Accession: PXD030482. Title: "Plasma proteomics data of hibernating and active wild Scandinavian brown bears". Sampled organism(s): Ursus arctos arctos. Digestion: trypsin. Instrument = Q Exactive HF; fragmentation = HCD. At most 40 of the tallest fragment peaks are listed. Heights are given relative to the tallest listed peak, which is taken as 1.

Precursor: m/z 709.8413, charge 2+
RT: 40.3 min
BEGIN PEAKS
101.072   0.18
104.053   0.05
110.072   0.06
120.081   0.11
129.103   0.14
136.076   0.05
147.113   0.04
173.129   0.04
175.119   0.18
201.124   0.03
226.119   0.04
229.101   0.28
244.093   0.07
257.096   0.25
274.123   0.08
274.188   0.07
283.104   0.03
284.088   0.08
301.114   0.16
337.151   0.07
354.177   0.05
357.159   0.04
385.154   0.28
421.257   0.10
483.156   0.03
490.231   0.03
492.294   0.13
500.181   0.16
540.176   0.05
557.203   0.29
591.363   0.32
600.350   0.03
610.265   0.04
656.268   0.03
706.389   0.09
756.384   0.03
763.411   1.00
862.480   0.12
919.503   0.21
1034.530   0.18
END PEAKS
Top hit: C(+39.99)LQDGVGDVAFVR - more likely than not, 75%
Fragment matches:
BEGIN PEAKS
101.072   0.18 [imm Q]
104.053   0.05 [?]
110.072   0.06 [?]
120.081   0.11 [imm F]
129.103   0.14 [?]
136.076   0.05 [?]
147.113   0.04 [?]
173.129   0.04 [?]
175.119   0.18 [y1]
201.124   0.03 [?]
226.119   0.04 [?]
229.101   0.28 [a2]
244.093   0.07 [int. QD]
257.096   0.25 [b2]
274.123   0.08 [?]
274.188   0.07 [y2]
283.104   0.03 [?]
284.088   0.08 [?]
301.114   0.16 [int. QDG]
337.151   0.07 [?]
354.177   0.05 [?]
357.159   0.04 [a3]
385.154   0.28 [b3]
421.257   0.10 [y3]
483.156   0.03 [b4-NH3]
490.231   0.03 [?]
492.294   0.13 [y4]
500.181   0.16 [b4]
540.176   0.05 [b5-NH3]
557.203   0.29 [b5]
591.363   0.32 [y5]
600.350   0.03 [?]
610.265   0.04 [?]
656.268   0.03 [b6]
706.389   0.09 [y6]
756.384   0.03 [?]
763.411   1.00 [y7]
862.480   0.12 [y8]
919.503   0.21 [y9]
1034.530   0.18 [y10]
END PEAKS